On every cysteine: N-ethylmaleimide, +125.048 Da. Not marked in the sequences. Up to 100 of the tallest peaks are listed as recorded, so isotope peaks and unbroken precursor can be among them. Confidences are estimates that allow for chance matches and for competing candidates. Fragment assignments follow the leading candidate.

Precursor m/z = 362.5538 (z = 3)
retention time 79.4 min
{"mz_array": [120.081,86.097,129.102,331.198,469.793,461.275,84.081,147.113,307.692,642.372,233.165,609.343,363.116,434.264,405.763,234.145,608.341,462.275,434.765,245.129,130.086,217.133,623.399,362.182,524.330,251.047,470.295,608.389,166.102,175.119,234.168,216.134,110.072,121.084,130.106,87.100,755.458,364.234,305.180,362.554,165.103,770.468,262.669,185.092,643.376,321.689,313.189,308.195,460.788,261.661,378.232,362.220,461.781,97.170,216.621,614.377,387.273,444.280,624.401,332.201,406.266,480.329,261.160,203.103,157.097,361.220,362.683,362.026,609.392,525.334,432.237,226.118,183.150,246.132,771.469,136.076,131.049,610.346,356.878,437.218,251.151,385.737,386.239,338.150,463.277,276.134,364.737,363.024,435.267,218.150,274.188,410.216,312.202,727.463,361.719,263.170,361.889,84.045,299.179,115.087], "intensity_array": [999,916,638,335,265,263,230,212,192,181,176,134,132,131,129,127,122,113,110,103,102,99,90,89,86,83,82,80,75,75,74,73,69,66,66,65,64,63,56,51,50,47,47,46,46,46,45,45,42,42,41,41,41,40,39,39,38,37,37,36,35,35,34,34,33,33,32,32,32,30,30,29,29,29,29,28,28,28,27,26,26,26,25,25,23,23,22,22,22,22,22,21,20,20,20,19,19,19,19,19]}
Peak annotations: y1 +K (147.113) | y2 +S (234.145) | y3 +P (331.198) | y3²⁺ (166.102) | y4 +L (444.280) | y7²⁺ +RPL (405.763) | y8²⁺ +Q (469.793) | b2 +FQ (276.134) | b3 +R (432.237) | b3²⁺ (216.621) | b5 +PL (642.372) | b5²⁺ (321.689) | b6 +L (755.458) | b6²⁺ (378.232) | y1-H2O (129.102) | y1-NH3 (130.086) | y2-H2O (216.134) | y3-H2O (313.189) | y3-H2O²⁺ (157.097) | y8-H2O²⁺ (460.788) | a5 (614.377) | a6 (727.463) | p-NH3³⁺ (356.878) | p³⁺ (362.554) | internal PS (185.092) | internal RPLL (480.329) | immonium Q-NH3 (84.045) | immonium K-NH3 (84.081) | immonium L/I (86.097) | immonium F (120.081) | immonium L/I M+1 (87.100) | immonium F M+1 (121.084) | y1-H2O M+1 (130.106) | y3 M+1 (332.201) | y7²⁺ M+1 (406.266) | y8²⁺ M+1 (470.295) | b5 M+1 (643.376)
Peptide candidates:
#1 FQRPLLPSK: confident
Modifications: none | Formula: C51H84N14O12 | Precursor mass error: +0.2 ppm | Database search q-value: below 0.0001 | From protein: PH and SEC7 domain-containing protein (Efa6, E1JIT7) | Protein positions: 1462-1470 | Residues the ladder does not order: P4-L5

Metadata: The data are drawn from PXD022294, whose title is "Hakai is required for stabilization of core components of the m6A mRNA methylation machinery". Sample species: Drosophila melanogaster. Conditions of this sample: strain: S2R+; material: cells; genotype: control knockdown (lacZ dsRNA). The peptides result from digestion with trypsin. Fragmentation by HCD; spectra measured on Q Exactive Plus.